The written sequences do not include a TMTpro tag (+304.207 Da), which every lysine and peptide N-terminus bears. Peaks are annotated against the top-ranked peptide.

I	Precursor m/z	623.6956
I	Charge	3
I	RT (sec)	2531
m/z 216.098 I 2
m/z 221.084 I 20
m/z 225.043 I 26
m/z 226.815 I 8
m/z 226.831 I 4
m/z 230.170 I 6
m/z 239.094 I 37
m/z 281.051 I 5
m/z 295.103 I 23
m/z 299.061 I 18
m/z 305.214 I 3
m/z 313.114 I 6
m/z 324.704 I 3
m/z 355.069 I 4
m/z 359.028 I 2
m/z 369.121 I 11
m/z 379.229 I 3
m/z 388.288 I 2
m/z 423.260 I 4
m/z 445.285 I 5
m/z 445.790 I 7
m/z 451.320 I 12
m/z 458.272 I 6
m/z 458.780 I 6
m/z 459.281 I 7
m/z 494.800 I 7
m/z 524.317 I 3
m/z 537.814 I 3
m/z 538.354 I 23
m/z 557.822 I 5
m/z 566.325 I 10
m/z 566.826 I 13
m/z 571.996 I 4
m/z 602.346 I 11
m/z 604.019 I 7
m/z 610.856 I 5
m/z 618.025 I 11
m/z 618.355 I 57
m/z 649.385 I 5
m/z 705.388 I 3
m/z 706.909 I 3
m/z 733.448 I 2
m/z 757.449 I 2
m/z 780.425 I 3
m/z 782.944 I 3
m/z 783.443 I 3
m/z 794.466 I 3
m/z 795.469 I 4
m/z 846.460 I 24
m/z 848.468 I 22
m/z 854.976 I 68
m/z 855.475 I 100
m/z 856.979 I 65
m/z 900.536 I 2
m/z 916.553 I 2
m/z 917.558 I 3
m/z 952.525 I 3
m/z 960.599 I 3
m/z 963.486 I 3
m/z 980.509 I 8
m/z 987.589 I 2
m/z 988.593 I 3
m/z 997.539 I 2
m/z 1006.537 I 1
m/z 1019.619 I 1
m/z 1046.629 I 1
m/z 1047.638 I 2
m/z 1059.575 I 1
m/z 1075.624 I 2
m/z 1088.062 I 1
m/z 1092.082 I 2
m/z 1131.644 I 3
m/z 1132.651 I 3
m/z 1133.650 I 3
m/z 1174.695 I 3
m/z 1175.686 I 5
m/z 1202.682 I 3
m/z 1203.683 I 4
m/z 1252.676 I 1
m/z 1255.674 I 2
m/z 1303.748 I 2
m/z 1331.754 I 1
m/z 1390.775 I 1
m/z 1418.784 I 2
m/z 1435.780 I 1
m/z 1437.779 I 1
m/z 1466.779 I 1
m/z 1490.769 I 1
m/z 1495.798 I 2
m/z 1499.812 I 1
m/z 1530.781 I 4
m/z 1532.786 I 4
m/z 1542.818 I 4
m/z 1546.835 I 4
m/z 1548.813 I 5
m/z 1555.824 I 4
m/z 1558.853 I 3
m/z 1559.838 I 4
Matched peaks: none
Match: no reliable match
Precursor neutral mass: 1868.065 Da

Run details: Protease used: trypsin. The instrument was Orbitrap Fusion Lumos.